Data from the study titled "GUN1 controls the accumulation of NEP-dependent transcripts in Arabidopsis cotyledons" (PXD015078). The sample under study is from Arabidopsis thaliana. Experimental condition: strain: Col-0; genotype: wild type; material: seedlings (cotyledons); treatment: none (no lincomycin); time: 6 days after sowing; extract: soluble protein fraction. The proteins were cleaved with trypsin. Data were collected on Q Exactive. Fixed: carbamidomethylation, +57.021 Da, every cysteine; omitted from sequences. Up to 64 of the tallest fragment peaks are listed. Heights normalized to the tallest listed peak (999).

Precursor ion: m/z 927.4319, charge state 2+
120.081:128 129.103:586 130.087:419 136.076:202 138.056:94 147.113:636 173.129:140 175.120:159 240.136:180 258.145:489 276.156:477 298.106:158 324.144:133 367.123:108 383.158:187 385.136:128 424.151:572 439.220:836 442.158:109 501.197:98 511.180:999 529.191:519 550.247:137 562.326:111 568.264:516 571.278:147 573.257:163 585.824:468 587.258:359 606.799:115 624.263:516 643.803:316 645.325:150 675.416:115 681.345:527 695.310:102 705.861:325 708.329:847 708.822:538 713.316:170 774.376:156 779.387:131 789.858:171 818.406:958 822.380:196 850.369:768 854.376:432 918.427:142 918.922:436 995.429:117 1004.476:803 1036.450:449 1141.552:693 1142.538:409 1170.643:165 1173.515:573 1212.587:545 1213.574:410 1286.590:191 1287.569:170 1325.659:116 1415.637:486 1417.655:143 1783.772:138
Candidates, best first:
1. Q(-nh3)GESGSIAHWHLEYEK (medium, 70%)
Precursor neutral mass: 1852.849 Da
Assignments: y1-H2O 129.103 | y1-NH3 130.087 | imm. Y 136.076 | y1 147.113 | y2-H2O 258.145 | y2 276.156 | b3 298.106 | int(HW) 324.144 | b4-H2O 367.123 | b4 385.136 | b5-H2O 424.151 | y3 439.220 | b5 442.158 | a6 501.197 | b6-H2O 511.180 | b6 529.191 | y4-H2O 550.247 | y4 568.264 | y8^2+ 571.278 | b11^2+ 587.258 | y9^2+ 606.799 | b7-H2O 624.263 | b12^2+ 643.803 | y5 681.345 | b8-H2O 695.310 | b13^2+ 708.329 | b8 713.316 | b14^2+ 789.858 | y6 818.406 | a9 822.380 | b9 850.369 | b15^2+ 854.376 | p-H2O^2+ 918.427 | p-NH3^2+ 918.922 | y7 1004.476 | b10 1036.450 | y8 1141.552 | b11 1173.515 | y9 1212.587 | b12 1286.590 | y10 1325.659 | b13 1415.637